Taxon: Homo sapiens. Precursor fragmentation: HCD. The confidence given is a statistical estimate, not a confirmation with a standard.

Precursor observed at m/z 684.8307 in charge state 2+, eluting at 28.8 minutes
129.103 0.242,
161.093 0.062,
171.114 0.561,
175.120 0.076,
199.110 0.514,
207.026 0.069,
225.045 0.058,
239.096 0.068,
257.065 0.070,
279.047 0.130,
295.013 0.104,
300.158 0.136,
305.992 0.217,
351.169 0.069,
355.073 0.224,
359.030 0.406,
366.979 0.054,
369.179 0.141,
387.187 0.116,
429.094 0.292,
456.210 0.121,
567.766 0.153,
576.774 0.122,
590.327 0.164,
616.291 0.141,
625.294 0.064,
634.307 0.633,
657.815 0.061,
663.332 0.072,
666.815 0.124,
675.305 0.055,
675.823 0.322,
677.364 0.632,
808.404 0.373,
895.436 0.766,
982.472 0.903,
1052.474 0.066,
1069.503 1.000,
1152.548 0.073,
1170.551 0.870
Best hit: TPTSSSMSSNLTR
Match probability: 0.99
Modifications: none; Mass error: +8.6 ppm; Backbone bonds with an ion: 9 of 12; Taxon: Homo sapiens; Neutral mass: 1367.647 Da; Order not fixed by the main ion series: S9-T12
Fragment matches: 175.120 -> y1; 590.327 -> y5; 677.364 -> y6; 808.404 -> y7; 895.436 -> y8; 982.472 -> y9; 1069.503 -> y10; 1170.551 -> y11; 634.307 -> y12^2; 199.110 -> b2; 300.158 -> b3; 387.187 -> b4; 1052.474 -> y10-NH3; 1152.548 -> y11-H2O; 576.774 -> y11-H2O^2; 369.179 -> b4-H2O; 456.210 -> b5-H2O; 171.114 -> a2; 675.823 -> precursor-H2O^2